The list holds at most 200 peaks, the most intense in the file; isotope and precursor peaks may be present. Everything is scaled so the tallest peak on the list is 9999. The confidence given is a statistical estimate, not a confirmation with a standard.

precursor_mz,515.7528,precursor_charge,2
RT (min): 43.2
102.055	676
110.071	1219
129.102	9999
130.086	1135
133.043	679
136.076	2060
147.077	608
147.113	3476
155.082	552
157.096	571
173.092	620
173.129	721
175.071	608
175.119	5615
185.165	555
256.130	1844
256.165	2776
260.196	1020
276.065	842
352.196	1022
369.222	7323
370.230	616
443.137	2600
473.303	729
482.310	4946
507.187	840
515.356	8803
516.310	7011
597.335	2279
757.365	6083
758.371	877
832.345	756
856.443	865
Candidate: SSVC[+57.0215]DIPPR (0.99)
Molecular formula: C42H71N13O15S; Theoretical neutral mass: 1029.4913 Da; Mass error: -0.3 ppm; Explained intensity: 43%; Backbone bonds with an ion: 6 of 8; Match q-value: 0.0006; Observed mass: 1029.491 Da; Order not fixed by the main ion series: none
Ions assigned: imm(C(cam)) (133.043); a2 (147.077); b2 (175.071); y1 (175.119); b3-H2O (256.130); C[+57.0215]D internal (276.065); y3-NH3 (352.196); y3 (369.222); y3 13C (370.230); y4 (482.310); y5 (597.335); y6 (757.365); y6 13C (758.371); y7 (856.443)

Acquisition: The peptides result from digestion with trypsin. The mass spectrometer was Q Exactive.